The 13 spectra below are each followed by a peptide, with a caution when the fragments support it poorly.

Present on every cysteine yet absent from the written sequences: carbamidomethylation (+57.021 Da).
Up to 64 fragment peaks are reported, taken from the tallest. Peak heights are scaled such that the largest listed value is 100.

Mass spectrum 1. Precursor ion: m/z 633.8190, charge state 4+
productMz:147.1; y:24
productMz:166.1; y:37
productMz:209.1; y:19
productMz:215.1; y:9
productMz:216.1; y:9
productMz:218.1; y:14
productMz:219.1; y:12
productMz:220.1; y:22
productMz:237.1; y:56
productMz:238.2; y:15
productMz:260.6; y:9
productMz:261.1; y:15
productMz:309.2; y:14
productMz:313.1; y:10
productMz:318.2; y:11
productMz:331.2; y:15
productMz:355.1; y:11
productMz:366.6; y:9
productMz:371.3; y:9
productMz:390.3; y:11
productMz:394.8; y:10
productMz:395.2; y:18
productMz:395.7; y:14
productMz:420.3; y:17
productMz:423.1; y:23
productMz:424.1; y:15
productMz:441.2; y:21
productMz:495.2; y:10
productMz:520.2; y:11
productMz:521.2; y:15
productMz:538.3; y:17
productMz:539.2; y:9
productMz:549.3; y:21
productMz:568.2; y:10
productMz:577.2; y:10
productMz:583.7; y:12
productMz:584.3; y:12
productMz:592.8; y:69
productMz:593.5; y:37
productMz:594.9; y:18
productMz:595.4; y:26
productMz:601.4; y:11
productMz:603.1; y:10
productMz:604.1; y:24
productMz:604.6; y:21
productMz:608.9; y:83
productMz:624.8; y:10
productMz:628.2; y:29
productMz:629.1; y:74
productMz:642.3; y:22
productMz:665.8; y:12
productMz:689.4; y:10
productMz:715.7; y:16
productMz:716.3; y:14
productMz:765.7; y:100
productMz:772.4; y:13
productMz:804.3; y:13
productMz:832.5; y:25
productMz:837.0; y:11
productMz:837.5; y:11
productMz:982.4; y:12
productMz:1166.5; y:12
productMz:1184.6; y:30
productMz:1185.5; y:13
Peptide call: QPSQPPPQEIFVPTTKEPCHSK
Reliability: 0.99
Elemental formula: C112H174N30O35S
Calculated mass: 2531.2479 Da
Assigned peaks: prec-H2O++++ = 629.1, y10++ = 592.8, y10+ = 1184.6, y5+ = 628.2, y1+ = 147.1, y11++ = 642.3, b4+ = 441.2, b2-NH3+ = 209.1, b5+ = 538.3, b5-NH3+ = 521.2, y10+ iso1 = 1185.5, y13++ = 772.4, b12-H2O++ or y17+++ = 665.8, y10-H2O+ = 1166.5, y14++ = 837.0, b3+ = 313.1, y3+ = 371.3, y2-H2O+ = 216.1

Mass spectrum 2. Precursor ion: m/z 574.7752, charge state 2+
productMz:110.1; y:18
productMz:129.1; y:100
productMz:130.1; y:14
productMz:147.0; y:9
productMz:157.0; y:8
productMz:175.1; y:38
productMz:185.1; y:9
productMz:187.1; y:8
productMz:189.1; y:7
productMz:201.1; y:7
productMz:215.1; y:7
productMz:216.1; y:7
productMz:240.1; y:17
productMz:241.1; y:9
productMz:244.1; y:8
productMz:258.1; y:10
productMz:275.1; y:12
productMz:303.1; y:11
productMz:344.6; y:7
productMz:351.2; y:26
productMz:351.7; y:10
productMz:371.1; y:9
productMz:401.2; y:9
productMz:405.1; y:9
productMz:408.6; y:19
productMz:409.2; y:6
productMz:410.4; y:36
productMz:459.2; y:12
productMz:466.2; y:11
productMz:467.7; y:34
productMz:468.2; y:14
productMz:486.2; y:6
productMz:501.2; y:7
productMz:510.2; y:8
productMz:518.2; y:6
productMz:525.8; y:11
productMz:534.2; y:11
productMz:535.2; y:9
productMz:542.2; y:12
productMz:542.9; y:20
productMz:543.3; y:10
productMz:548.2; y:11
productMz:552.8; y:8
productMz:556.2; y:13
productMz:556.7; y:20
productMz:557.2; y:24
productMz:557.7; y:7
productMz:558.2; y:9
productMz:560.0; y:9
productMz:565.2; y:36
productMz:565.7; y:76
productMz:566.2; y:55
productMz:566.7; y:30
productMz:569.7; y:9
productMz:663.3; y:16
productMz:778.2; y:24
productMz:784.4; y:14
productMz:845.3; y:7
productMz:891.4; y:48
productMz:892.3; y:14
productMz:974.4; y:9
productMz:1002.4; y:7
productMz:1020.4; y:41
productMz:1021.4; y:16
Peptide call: KELDEETER
Reliability: 0.99
Elemental formula: C46H77N13O21
Calculated mass: 1147.5357 Da
Assigned peaks: prec-H2O++ = 565.7, y7+ = 891.4, y8+ = 1020.4, y1+ = 175.1, y6+ = 778.2, b2-H2O+ = 240.1, y8+ iso1 = 1021.4, y5+ = 663.3, y7+ iso1 = 892.3, b4-H2O+ = 468.2, y4+ = 534.2, b2+ = 258.1, b8+ = 974.4, b3+ = 371.1, y3+ = 405.1, y1-H2O+ = 157.0, b7+ = 845.3, y8-H2O+ = 1002.4, b4+ = 486.2

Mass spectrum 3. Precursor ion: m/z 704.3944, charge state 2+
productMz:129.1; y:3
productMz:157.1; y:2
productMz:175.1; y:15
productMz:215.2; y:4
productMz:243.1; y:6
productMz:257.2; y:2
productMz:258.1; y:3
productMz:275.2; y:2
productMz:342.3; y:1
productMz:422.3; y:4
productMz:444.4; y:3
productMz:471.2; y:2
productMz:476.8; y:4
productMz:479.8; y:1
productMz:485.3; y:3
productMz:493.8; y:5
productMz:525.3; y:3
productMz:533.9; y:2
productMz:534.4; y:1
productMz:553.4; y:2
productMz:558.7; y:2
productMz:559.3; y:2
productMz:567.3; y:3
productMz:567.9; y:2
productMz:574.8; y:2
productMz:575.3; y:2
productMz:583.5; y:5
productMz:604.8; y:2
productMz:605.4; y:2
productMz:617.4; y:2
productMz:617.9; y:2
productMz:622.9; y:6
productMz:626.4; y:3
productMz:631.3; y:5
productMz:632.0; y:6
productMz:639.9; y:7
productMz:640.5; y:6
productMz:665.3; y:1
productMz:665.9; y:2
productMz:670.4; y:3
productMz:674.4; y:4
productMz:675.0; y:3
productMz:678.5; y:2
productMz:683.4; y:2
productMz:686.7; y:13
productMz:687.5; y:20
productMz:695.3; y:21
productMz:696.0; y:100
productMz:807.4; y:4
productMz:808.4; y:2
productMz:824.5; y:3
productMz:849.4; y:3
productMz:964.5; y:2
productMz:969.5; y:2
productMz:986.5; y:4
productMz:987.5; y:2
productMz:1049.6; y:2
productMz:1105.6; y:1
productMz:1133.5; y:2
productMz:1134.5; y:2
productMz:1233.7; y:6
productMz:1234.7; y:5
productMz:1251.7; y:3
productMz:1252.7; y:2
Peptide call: EIVNKHNELRR
Reliability: 0.99
Elemental formula: C59H102N22O18
Calculated mass: 1406.7742 Da
Assigned peaks: prec-H2O++ = 695.3, y5+ = 687.5, y1+ = 175.1, y10++ = 639.9, b10+ = 1233.7, b2+ = 243.1, b10+ iso1 = 1234.7, y9++ = 583.5, a2+ = 215.2, y7++ = 476.8, b5-NH3+ = 567.3, y6+ = 824.5, y3+ = 444.4, y5-NH3+ = 670.4, y8++ = 533.9, b8+ = 964.5

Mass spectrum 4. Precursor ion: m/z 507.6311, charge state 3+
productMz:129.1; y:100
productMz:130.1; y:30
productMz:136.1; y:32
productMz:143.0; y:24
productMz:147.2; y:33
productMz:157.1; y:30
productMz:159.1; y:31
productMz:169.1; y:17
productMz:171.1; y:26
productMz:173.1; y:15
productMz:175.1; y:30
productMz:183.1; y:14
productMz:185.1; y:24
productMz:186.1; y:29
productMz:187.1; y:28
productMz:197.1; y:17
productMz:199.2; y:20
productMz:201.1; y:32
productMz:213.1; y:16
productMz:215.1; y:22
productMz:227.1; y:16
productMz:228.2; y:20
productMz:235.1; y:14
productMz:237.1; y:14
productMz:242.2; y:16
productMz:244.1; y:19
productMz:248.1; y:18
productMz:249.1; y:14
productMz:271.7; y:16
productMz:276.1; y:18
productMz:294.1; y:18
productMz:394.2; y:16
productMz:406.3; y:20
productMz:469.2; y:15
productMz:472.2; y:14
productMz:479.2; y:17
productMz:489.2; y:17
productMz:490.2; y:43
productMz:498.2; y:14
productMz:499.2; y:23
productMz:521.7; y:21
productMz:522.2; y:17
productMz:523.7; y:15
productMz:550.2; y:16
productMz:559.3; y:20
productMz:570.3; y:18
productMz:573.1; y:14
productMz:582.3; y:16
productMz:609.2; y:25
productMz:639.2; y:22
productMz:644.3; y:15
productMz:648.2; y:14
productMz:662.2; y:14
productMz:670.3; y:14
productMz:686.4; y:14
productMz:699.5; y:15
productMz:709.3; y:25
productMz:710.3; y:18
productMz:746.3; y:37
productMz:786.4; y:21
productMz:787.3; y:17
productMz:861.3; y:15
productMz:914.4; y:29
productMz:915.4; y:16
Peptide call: KRVSVELTNSLFK
Reliability: 0.90
Elemental formula: C68H117N19O20
Calculated mass: 1519.8722 Da
Assigned peaks: y1-H2O+ = 129.1, y1+ = 147.2, y6+ = 709.3, y2+ = 294.1, b5+ = 570.3, b6+ = 699.5

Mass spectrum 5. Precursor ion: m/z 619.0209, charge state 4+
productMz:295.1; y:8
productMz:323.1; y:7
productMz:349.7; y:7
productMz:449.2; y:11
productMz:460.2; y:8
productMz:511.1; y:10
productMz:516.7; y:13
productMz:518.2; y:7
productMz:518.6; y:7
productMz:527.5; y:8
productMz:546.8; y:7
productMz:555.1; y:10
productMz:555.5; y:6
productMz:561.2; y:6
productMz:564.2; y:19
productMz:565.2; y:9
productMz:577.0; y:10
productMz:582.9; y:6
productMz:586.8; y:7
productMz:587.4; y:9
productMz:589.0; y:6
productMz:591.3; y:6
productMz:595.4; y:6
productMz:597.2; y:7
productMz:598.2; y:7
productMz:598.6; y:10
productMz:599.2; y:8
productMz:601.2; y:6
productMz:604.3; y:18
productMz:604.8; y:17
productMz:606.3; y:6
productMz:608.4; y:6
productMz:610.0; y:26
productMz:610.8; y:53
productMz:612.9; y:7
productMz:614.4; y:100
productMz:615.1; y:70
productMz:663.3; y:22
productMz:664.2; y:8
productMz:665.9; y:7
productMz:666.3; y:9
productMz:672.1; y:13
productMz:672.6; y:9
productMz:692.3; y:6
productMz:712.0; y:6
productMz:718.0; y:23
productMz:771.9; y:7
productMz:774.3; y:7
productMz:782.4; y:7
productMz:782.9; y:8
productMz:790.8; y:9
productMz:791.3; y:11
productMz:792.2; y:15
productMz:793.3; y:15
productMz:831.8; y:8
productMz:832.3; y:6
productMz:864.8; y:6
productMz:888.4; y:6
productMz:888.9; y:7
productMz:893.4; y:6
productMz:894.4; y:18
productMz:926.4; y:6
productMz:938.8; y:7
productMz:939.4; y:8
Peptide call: GAGHHHTLDSCRGGHTEVDNCR
Reliability: 0.99
Elemental formula: C96H149N39O35S2
Calculated mass: 2472.0520 Da
Assigned peaks: prec-H2O++++ = 614.4, y18+++ = 718.0, y5+ = 663.3, y4+ = 564.2, y6+ = 792.2, y13+++ = 516.7, y17+++ = 672.1, y3+ = 449.2, b15++ = 791.3, y14+++ = 555.1, y4+ iso1 = 565.2, b11++ = 587.4, y14++ = 831.8, b5+ = 460.2, y5+ iso1 = 664.2, b4+ = 323.1, b6+ = 597.2, y15++ = 888.4, y7+ = 893.4, b9+ = 926.4

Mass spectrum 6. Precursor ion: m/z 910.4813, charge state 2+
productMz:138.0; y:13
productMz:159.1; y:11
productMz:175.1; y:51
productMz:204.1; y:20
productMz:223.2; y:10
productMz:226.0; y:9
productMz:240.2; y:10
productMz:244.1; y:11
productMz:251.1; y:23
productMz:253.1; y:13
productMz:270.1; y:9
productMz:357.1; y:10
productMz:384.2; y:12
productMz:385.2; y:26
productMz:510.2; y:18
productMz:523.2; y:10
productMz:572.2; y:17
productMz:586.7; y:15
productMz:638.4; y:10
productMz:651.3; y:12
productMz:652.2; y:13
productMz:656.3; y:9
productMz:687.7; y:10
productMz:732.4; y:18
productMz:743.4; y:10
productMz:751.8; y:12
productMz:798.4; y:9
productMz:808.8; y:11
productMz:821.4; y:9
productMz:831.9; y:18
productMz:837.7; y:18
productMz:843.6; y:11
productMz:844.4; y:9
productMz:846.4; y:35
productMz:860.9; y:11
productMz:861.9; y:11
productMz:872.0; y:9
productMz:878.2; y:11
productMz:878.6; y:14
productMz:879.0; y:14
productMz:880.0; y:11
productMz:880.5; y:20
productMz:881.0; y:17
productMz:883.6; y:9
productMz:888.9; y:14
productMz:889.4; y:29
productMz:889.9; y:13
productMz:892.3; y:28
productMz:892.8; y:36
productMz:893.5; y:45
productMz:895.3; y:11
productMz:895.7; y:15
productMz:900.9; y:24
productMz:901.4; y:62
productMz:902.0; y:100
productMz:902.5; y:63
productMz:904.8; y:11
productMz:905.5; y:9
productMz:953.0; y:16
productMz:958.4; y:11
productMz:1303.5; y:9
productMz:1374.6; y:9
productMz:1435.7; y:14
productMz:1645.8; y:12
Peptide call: IRDWHLKQSPASPER
Reliability: 0.90
Elemental formula: C80H126N26O23
Calculated mass: 1818.9489 Da
Assigned peaks: prec-H2O++ = 901.4, y1+ = 175.1, b3+ = 385.2, y12+ = 1435.7, b2-NH3+ = 253.1, b14+ = 1645.8, y3-NH3+ = 384.2, immonium W = 159.1, y7+ = 743.4, a3+ = 357.1, y6-H2O+ = 638.4, b6+ = 821.4, y6+ = 656.3, b2+ = 270.1

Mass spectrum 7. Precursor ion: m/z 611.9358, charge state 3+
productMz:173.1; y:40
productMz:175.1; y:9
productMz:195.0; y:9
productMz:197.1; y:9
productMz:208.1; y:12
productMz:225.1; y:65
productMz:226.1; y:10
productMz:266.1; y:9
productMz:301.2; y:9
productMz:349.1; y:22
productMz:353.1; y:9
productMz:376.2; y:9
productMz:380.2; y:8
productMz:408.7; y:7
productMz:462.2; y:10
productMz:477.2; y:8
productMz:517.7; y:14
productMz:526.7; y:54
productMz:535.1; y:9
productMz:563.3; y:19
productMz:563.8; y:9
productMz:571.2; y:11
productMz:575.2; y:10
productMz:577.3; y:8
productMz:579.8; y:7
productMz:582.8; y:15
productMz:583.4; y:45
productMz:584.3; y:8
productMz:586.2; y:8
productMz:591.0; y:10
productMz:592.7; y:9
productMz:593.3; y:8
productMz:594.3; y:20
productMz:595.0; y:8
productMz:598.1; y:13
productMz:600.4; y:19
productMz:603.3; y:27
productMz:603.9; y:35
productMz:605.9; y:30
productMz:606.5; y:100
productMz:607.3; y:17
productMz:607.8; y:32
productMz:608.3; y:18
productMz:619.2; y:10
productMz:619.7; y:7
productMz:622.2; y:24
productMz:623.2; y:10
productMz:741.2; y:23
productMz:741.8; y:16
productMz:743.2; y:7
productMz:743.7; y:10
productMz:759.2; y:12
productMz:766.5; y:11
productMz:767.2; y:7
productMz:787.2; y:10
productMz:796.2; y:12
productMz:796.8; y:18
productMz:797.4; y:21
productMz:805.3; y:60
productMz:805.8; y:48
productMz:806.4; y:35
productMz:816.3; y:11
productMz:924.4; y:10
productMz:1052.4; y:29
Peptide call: SHQEDRAGHGHSADSSR
Reliability: 0.99
Elemental formula: C70H108N30O29
Calculated mass: 1832.7898 Da
Assigned peaks: b2+ = 225.1, y15++ = 805.3, y16+++ = 583.4, y6+ = 622.2, y3+ = 349.1, y14++ = 741.8, y7+ = 759.2, y8+ = 816.3, b14++ = 743.7, y12++ = 619.2, y6+ iso1 = 623.2, b15++ = 787.2, a2+ = 197.1, b3+ = 353.1, y5+ = 535.1, y1+ = 175.1, y7++ = 380.2, y9++ = 477.2, y8++ = 408.7

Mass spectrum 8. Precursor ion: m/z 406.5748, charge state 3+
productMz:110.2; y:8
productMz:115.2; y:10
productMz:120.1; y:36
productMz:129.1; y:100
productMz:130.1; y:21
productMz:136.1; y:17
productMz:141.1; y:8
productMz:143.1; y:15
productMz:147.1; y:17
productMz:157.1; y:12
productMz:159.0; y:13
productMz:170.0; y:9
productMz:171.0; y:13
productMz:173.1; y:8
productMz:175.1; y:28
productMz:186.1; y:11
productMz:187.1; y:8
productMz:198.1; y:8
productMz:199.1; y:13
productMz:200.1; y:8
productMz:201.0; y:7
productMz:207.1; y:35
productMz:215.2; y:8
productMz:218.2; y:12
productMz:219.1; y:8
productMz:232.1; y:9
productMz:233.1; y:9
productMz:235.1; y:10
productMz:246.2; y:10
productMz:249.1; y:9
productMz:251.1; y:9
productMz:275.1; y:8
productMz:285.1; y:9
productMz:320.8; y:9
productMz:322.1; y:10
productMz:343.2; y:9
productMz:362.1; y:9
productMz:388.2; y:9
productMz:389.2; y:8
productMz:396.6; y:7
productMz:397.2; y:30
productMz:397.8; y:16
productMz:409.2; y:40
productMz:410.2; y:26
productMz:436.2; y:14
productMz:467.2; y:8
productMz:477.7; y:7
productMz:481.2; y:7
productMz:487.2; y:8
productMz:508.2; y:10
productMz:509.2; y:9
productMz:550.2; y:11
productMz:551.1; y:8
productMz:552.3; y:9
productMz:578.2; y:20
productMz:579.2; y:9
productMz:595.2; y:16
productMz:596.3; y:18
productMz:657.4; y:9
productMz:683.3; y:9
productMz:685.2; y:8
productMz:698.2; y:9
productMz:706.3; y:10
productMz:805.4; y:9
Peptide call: GKVKVGVNGFGR
Reliability: 0.95
Elemental formula: C54H92N18O14
Calculated mass: 1216.7040 Da
Assigned peaks: immonium F = 120.1, b4++ = 207.1, y1+ = 175.1, b3++ = 143.1, y4+ = 436.2, y1-H2O+ = 157.1, y5+ = 550.2, b2+ = 186.1, y7+ = 706.3, y2+ = 232.1, y8+ = 805.4, b3+ or b6++ = 285.1, y9++ = 467.2

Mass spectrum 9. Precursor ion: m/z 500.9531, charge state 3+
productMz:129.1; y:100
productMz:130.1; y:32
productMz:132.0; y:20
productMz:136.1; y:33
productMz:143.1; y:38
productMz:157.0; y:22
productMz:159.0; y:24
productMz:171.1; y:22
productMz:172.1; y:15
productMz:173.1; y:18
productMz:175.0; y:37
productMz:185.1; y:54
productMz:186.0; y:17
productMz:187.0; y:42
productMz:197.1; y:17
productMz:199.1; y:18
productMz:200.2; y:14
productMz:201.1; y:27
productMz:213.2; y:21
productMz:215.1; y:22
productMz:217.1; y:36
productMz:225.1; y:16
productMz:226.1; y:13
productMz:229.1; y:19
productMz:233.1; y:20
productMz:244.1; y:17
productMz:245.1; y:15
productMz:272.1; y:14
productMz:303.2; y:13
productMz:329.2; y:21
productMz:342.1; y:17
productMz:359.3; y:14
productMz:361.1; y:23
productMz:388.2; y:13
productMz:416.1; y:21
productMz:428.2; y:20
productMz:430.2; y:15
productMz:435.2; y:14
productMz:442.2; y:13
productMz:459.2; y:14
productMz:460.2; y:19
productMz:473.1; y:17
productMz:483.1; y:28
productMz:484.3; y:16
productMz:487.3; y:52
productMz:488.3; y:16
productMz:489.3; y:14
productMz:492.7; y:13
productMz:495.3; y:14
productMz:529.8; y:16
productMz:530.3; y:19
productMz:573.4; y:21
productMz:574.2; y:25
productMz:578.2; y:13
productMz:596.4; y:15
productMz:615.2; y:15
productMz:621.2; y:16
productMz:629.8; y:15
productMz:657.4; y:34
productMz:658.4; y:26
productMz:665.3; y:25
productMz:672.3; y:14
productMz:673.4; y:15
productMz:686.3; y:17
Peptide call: SLASGALSKPLMTPK
Reliability: 0.45
Assigned peaks: y1-H2O+ = 129.1, b6+ = 487.3, b2+ = 201.1, b5+ = 416.1, a2+ or y3++ = 173.1, y6+ = 686.3, y2+ or a3+ = 244.1, b6+ iso1 = 488.3, b3+ = 272.1, b4+ = 359.3

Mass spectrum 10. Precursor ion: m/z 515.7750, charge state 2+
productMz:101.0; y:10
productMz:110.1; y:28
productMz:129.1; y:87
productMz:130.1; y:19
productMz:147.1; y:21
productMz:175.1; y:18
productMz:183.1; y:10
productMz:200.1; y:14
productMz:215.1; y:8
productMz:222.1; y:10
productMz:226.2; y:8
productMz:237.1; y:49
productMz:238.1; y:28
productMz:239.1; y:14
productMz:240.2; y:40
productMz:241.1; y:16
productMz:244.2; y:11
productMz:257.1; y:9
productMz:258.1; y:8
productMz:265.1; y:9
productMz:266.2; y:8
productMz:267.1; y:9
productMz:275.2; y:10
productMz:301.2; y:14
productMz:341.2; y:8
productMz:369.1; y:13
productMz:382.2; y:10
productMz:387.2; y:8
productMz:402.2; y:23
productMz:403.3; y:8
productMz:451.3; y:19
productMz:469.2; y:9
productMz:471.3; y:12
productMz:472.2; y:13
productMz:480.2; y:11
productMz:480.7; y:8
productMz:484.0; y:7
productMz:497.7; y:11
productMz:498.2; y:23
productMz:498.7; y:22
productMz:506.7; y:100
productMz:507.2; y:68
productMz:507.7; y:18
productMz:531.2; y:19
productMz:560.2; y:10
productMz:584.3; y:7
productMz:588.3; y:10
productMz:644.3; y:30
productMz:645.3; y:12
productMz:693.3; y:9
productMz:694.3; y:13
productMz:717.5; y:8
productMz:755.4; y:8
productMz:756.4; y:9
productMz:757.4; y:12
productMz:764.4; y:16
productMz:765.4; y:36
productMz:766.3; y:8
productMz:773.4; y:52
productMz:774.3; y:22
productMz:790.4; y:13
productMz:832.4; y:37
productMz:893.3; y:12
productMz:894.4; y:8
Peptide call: EKELETGPK
Reliability: 0.99
Elemental formula: C44H75N11O17
Calculated mass: 1029.5342 Da
Assigned peaks: prec-H2O++ = 506.7, y1-H2O+ = 129.1, y7+ = 773.4, b2-H2O+ = 240.2, y6+ = 644.3, y4+ = 402.2, y7+ iso1 = 774.3, y1+ = 147.1, y5+ = 531.2, y8++ = 451.3, y3+ = 301.2, b3-H2O+ = 369.1, y6+ iso1 = 645.3, y2+ = 244.2, y2-H2O+ = 226.2, y4+ iso1 = 403.3, y7-H2O+ = 755.4, b3+ = 387.2, b2+ = 258.1

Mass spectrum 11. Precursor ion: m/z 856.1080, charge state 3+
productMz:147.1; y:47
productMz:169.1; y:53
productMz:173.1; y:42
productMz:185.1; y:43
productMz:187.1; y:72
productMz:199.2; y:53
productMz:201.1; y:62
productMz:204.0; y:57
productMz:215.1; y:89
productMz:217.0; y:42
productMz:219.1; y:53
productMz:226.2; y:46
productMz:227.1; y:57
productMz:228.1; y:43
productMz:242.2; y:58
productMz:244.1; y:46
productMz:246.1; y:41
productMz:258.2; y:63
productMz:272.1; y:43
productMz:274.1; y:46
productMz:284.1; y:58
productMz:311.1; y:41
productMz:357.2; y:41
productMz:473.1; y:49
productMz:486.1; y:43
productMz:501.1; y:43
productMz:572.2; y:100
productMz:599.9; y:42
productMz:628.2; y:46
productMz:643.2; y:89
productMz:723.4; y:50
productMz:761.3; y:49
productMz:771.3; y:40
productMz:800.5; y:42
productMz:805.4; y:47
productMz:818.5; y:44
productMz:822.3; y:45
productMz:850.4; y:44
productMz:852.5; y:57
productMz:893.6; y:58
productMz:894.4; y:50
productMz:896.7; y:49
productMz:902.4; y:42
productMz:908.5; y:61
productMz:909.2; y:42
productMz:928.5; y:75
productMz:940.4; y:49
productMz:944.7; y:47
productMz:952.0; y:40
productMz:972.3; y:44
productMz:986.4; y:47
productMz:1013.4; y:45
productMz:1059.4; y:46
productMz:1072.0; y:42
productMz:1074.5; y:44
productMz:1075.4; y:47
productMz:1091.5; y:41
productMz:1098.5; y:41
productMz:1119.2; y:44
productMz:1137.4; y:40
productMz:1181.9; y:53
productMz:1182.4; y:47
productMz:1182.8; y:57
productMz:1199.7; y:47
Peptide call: no confident match

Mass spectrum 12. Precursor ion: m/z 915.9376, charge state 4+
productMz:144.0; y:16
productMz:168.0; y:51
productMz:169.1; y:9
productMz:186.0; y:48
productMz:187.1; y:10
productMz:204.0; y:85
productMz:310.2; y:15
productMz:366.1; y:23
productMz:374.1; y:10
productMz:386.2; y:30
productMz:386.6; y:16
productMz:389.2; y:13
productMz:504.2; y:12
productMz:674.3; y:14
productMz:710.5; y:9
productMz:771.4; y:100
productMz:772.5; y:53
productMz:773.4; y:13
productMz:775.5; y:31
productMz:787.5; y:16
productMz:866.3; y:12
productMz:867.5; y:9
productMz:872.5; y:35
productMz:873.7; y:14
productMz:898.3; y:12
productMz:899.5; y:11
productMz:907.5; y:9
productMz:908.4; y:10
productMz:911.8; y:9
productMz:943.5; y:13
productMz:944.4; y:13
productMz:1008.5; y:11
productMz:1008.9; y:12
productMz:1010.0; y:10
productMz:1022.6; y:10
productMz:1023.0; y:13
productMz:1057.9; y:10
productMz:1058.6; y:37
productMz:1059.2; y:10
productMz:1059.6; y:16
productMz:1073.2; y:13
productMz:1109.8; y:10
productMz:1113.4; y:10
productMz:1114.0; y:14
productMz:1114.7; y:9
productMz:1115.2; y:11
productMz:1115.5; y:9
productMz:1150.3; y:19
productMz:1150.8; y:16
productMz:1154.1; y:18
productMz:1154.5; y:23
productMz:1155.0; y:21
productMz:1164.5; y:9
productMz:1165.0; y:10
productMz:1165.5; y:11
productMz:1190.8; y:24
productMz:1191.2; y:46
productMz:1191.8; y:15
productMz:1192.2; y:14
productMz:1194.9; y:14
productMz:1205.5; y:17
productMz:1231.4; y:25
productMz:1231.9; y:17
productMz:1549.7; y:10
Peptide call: KNHEEEMKEFSNQVVGQVNVEM[Oxidation]DATPGIDLTR
Reliability: 0.75
Competing matches: KNHEEEM[Oxidation]KEFSNQVVGQVNVEMDATPGIDLTR (0.10)
Assigned peaks, taking the likeliest candidate: y7+ = 771.4, y7+ iso1 = 772.5, y10+ = 1058.6, y8+ = 872.5, y7++ = 386.2, y11+ = 1205.5, y6+ = 674.3, y8+ iso1 = 873.7, y3+ = 389.2, y9+ = 943.5, b7+ = 898.3, y4+ = 504.2, b18++ = 1057.9, b19++ = 1114.7, prec-H2O++++ = 911.8, b20++ = 1164.5

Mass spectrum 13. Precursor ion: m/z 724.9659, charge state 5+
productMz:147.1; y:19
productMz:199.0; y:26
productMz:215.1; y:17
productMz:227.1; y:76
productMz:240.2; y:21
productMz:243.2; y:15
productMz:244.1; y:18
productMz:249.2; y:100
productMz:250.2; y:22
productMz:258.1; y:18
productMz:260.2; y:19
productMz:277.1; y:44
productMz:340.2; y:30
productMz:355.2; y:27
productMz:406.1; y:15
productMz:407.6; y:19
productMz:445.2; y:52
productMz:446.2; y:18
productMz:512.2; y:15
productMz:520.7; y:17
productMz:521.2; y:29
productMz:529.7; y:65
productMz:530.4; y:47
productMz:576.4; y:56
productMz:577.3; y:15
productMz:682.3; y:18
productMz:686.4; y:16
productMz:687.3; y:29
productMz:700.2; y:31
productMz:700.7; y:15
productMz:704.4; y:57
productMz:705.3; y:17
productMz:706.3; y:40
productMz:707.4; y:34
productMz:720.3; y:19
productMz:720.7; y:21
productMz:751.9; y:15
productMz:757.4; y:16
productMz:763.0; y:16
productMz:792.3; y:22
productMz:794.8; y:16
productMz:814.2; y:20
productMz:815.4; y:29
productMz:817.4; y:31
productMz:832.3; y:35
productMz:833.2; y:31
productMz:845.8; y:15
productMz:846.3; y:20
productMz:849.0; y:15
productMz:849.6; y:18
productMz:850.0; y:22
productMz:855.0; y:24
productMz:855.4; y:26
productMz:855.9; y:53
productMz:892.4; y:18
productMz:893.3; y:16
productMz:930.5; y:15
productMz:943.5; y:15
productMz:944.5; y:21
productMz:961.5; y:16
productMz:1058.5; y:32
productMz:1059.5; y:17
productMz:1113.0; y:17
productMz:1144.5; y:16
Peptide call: YLEQQEGQLKHLDQQEKQPELPEQQMGQLK
Reliability: 0.99
Elemental formula: C156H250N44O53S
Calculated mass: 3619.7941 Da
Assigned peaks: a2+ = 249.2, y9++ = 529.7, y6+ = 704.4, y5+ = 576.4, b14++ = 855.9, y4+ = 445.2, b2+ = 277.1, y7+ = 832.3, y9+ = 1058.5, b20+++ = 817.4, y6-NH3+ = 687.3, y7-NH3+ = 815.4, y8-NH3+ or y24+++ = 944.5, y2+ = 260.2, y1+ = 147.1, y15++ = 892.4, y4+ iso1 = 446.2, y9+ iso1 = 1059.5, y6+ iso1 = 705.3, y8+ = 961.5, b3+ = 406.1, y2-NH3+ = 243.2, y5+ iso1 = 577.3

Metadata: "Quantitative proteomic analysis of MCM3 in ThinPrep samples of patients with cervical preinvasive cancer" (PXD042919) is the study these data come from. Species sampled: Homo sapiens. Pilot clinical proteomics study testing whether proteins measured in residual ThinPrep cervical cytology samples (notably MCM3 and EVPL) can discriminate women with no lesion (NILM), ASC-US and low-grade lesion or worse (≥LSIL). These runs are the label-free DDA shotgun analyses of individual patient ThinPrep samples, measured in monthly batches on two Orbitrap instruments; targeted PRM was used for quantification. The peptides come from proteins digested with trypsin. Fragment tolerance: 0.5 m/z.